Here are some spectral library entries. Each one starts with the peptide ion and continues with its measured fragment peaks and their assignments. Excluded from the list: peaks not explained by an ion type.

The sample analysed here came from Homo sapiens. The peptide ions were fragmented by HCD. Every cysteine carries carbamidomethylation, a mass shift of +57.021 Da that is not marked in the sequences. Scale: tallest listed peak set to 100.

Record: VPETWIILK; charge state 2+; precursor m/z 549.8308
> (129.102 22.5%) = y1-H2O
> (130.086 20.0%) = y1-NH3
> (147.113 31.1%) = y1
> (159.092 6.5%) = imm(W)
> (169.133 21.7%) = a2
> (197.128 14.8%) = b2
> (199.107 45.6%) = internal PE-CO
> (199.180 4.5%) = internal II-CO
> (227.102 52.5%) = internal PE
> (227.175 4.1%) = internal II
> (242.185 6.4%) = y2-H2O
> (260.139 1.2%) = internal TW-CO
> (260.196 29.6%) = y2
> (272.175 2.9%) = internal WI-CO
> (288.134 13.2%) = internal TW
> (300.169 7.3%) = internal WI
> (310.139 9.0%) = internal PET-H2O
> (326.171 3.7%) = b3
> (328.150 18.3%) = internal PET
> (373.280 25.6%) = y3
> (383.205 3.7%) = internal TWI-H2O
> (399.166 7.1%) = internal ETW-H2O
> (401.218 22.7%) = internal TWI
> (413.254 7.7%) = internal WII
> (417.177 6.2%) = internal ETW
> (486.364 13.5%) = y4
> (491.292 38.8%) = y8-H2O(2+)
> (500.296 100.0%) = y8(2+)
> (514.228 11.0%) = internal PETW
> (514.303 12.6%) = internal TWII
> (530.260 9.5%) = internal ETWI
> (627.310 24.8%) = internal PETWI
> (672.445 17.5%) = y5
> (698.389 1.3%) = a6
> (708.377 1.2%) = b6-H2O
> (726.382 4.5%) = b6
> (740.397 15.9%) = internal PETWII
> (773.490 74.8%) = y6
> (884.519 8.6%) = y7-H2O
> (902.533 50.6%) = y7
> (999.584 22.1%) = y8
Match confidence: 0.99

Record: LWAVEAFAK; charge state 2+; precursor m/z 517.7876
> (200.140 1.1%) = y2-H2O
> (218.150 5.0%) = y2
> (219.113 1.8%) = internal AF
> (230.129 1.5%) = internal WA-CO
> (258.124 2.2%) = internal WA
> (272.175 35.6%) = a2
> (290.151 1.2%) = internal AFA
> (300.174 17.3%) = b2
> (348.154 1.6%) = internal EAF
> (365.218 8.7%) = y3
> (371.193 11.1%) = internal AVEA
> (419.190 3.6%) = internal EAFA
> (436.256 11.0%) = y4
> (452.733 4.8%) = y8-NH3(2+)
> (461.246 1.1%) = y8(2+)
> (547.287 2.1%) = y5-H2O
> (565.298 10.8%) = y5
> (664.365 19.9%) = y6
> (735.402 100.0%) = y7
> (921.483 18.5%) = y8
Match confidence: 0.99

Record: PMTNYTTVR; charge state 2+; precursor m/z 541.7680
> (136.075 4.9%) = imm(Y)
> (175.119 8.6%) = y1
> (201.105 48.1%) = a2
> (216.096 1.3%) = internal TN
> (229.100 22.4%) = b2
> (233.095 2.7%) = internal MT
> (274.187 1.1%) = y2
> (330.148 6.5%) = b3
> (358.205 1.0%) = y3-NH3
> (375.233 5.5%) = y3
> (444.190 1.3%) = b4
> (476.281 16.6%) = y4
> (484.237 4.6%) = y8-H2O(2+)
> (532.763 18.3%) = parent-H2O(2+)
> (639.345 16.0%) = y5
> (736.361 2.8%) = y6-NH3
> (753.388 24.7%) = y6
> (836.417 3.2%) = y7-H2O
> (837.416 3.9%) = y7-NH3
> (854.435 100.0%) = y7
> (967.458 7.4%) = y8-H2O
> (985.476 44.0%) = y8
Match confidence: 0.99

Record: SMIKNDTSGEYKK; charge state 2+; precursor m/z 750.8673
> (129.102 100.0%) = y1-H2O
> (130.086 9.0%) = y1-NH3
> (136.076 7.5%) = imm(Y)
> (147.112 17.6%) = y1
> (191.085 22.3%) = a2
> (219.079 45.8%) = b2
> (257.198 2.5%) = y2-H2O
> (275.208 9.5%) = y2
> (332.163 7.4%) = b3
> (438.271 11.6%) = y3
> (521.248 2.9%) = y9(2+)
> (574.302 4.6%) = b5
> (576.782 5.1%) = y10-NH3(2+)
> (585.292 29.5%) = y10(2+)
> (624.338 4.5%) = y5
> (633.327 3.0%) = y11-NH3(2+)
> (641.834 20.2%) = y11(2+)
> (689.323 6.8%) = b6
> (698.838 2.4%) = y12-NH3(2+)
> (707.355 2.9%) = y12(2+)
> (711.368 8.2%) = y6
> (742.363 20.4%) = parent-NH3(2+)
> (812.413 16.9%) = y7
> (927.437 13.8%) = y8
> (1023.471 9.4%) = y9-H2O
> (1024.462 7.3%) = y9-NH3
> (1041.482 62.4%) = y9
> (1046.448 2.6%) = b10-NH3
> (1063.475 7.0%) = b10
> (1151.559 2.4%) = y10-H2O
> (1152.561 4.7%) = y10-NH3
> (1169.577 35.8%) = y10
> (1209.512 2.5%) = b11-NH3
> (1226.538 6.5%) = b11
> (1282.663 9.7%) = y11
> (1354.621 5.1%) = b12
Match confidence: 0.90

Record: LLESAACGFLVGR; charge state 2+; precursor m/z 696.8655
> (120.080 10.5%) = imm(F)
> (175.119 35.0%) = y1
> (199.071 10.0%) = internal ES-H2O
> (199.180 89.1%) = a2
> (215.139 10.4%) = internal LE-CO
> (217.081 8.2%) = internal ES
> (227.175 53.0%) = b2
> (230.113 5.6%) = internal SAA
> (232.140 26.1%) = y2
> (243.133 18.9%) = internal LE
> (312.155 6.1%) = internal LES-H2O
> (330.165 9.3%) = internal LES
> (331.208 13.4%) = y3
> (356.216 9.2%) = b3
> (444.290 9.2%) = y4
> (648.383 39.8%) = y6
> (808.413 64.8%) = y7
> (879.448 72.9%) = y8
> (950.485 34.6%) = y9
> (1037.519 68.2%) = y10
> (1166.560 100.0%) = y11
Match confidence: 0.99